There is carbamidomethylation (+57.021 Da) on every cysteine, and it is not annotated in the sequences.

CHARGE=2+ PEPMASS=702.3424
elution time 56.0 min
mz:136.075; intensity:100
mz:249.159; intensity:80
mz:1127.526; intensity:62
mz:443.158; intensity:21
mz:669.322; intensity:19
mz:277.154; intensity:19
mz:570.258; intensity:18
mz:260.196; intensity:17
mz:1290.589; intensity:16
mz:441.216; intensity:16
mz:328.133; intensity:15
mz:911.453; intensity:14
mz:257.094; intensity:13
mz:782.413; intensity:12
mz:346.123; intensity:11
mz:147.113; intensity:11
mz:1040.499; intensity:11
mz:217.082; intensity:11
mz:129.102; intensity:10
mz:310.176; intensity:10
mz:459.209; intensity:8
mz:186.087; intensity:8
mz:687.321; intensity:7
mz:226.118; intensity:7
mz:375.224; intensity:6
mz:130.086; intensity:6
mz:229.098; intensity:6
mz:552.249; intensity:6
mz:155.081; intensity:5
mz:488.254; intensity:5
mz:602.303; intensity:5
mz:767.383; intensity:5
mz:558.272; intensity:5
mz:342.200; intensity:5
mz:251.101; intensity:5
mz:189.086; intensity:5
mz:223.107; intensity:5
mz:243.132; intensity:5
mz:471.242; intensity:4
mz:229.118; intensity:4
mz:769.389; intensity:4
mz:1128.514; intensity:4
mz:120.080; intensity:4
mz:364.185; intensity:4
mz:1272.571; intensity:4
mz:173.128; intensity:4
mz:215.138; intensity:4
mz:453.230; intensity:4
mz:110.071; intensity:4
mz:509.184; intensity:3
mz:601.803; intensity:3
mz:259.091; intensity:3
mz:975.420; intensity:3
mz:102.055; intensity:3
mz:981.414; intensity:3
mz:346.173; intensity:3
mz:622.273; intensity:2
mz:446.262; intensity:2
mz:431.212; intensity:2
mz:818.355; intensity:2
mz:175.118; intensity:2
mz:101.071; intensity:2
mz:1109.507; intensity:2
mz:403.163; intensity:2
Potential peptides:
1. IYSEEIVEMYK (99%)
Modified residues: none
Formula: C64H98N12O21S
Share of listed intensity explained: 75%
Backbone bonds with an ion: 10 of 10
Organism: Homo sapiens
Neutral mass: 1402.670 Da
Order taken from the database: none
Interpreted peaks: 147.113 is y1, 310.176 is y2, 441.216 is y3, 570.258 is y4, 669.322 is y5, 782.413 is y6, 911.453 is y7, 1040.499 is y8, 1127.526 is y9, 1290.589 is y10, 277.154 is b2, 364.185 is b3, 622.273 is b5, 129.102 is y1-H2O, 130.086 is y1-NH3, 552.249 is y4-H2O, 1109.507 is y9-H2O, 1272.571 is y10-H2O, 346.173 is b3-H2O, 249.159 is a2, 189.086 is internal SE-CO, 215.138 is internal EI-CO, 217.082 is internal SE, 223.107 is internal YS-CO, 229.118 is internal VE, 243.132 is internal EI, 251.101 is internal YS, 259.091 is internal EE, 342.200 is internal EIV, 346.123 is internal SEE, 459.209 is internal SEEI, 471.242 is internal EEIV, 509.184 is internal YSEE, 102.055 is imm E, 136.075 is imm Y

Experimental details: Organism(s): Homo sapiens. The sample: strain: HCA2-hTert; material: primary fibroblasts; genotype: ATG7 knockout; treatment: heavy SILAC labeling (13C6 Arg, 13C6 Lys); time: 2 days of labeling; medium: SILAC MEM with 15% dialyzed FBS; setting: confluent quiescent culture. The fragmentation method was HCD.